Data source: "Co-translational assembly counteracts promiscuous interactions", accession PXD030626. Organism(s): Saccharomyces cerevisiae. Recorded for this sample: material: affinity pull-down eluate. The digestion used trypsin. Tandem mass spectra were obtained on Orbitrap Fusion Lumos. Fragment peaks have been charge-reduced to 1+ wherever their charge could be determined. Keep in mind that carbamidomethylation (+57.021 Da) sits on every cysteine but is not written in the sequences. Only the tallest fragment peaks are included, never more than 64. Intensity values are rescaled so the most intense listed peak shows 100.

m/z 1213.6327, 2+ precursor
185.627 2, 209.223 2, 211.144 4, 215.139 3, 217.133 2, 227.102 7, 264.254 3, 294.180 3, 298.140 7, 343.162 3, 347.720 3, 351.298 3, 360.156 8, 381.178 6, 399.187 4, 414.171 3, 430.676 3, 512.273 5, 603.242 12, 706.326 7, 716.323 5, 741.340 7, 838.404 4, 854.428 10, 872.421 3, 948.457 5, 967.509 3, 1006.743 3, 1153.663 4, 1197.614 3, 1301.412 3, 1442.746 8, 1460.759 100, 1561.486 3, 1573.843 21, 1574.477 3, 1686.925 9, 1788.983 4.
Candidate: INDPEATLLPTLSLLESLDDEK (90%)
Formula: C106H176N24O40
Error: +1.4 ppm
Intensity explained: 12%
Cleavages seen: 6 of 21
Stretches of unproven order: I1-D3, P4-T7, P10-L14, L15-E16, S17-K22
Assignments:
mz,ion
706.326,y6
948.457,y8
343.162,b3
741.340,b7
854.428,b8
967.509,b9